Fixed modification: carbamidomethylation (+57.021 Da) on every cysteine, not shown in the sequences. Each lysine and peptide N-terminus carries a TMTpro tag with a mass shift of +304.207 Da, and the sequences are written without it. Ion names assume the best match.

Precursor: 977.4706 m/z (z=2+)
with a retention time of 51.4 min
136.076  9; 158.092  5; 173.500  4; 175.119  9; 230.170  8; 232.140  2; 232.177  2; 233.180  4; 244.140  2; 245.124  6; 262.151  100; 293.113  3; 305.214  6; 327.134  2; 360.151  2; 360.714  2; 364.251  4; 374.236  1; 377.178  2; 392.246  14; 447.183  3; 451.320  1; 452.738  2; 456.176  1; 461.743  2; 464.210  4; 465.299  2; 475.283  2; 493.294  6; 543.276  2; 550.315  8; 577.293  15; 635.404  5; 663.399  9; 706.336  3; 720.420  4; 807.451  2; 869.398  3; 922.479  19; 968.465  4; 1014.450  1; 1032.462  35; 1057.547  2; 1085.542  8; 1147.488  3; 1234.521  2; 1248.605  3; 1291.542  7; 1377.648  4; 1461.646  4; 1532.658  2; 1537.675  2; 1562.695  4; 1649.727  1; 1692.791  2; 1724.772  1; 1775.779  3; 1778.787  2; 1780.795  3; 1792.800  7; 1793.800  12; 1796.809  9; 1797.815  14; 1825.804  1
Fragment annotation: 175.119 [y1 +R], 262.151 [y2 +S], 377.178 [y3 +D], 464.210 [y4 +S], 577.293 [y5 +L], 706.336 [y6 +E], 869.398 [y7 +Y], 1032.462 [y8 +Y], 1147.488 [y9 +D], 1234.521 [y10 +S], 1291.542 [y11 +G], 1461.646 [y13 +GL], 1562.695 [y14 +T], 392.246 [b1 +S], 493.294 [b2 +T], 550.315 [b3 +G], 663.399 [b4 +L], 720.420 [b5 +G], 807.451 [b6 +S], 922.479 [b7 +D], 1085.542 [b8 +Y], 1248.605 [b9 +Y], 1377.648 [b10 +E], 1692.791 [b13 +LSD], 158.092 [y1-NH3], 244.140 [y2-H2O], 245.124 [y2-NH3], 360.151 [y3-NH3], 447.183 [y4-NH3], 1014.450 [y8-H2O], 475.283 [b2-H2O], 364.251 [a1], 465.299 [a2], 635.404 [a4], 1057.547 [a8], 968.465 [parent-H2O^2], 293.113 [int(YE)], 327.134 [int(YY)], 456.176 [int(YYE)], 136.076 [Imm-Y], 305.214 [tag ion]
First choice: STGLGSDYYELSDSR - confident, 99%
Modified residues: only the fixed ones | Molecular formula: C77[13C]7H129N19[15N]2O32 | Theoretical neutral mass: 1952.9288 Da | Matched intensity: 79% | Source protein: Microtubule-associated protein 2 (Map2, P15146) | Taxon: Rattus norvegicus | Precursor neutral mass: 1952.927 Da | Residues whose order the peaks leave open: none

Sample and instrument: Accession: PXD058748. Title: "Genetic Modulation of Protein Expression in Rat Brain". Material from Rattus norvegicus was analysed. Experimental condition: material: whole brain. Proteolytic enzyme: trypsin. Acquired on Orbitrap Fusion with HCD.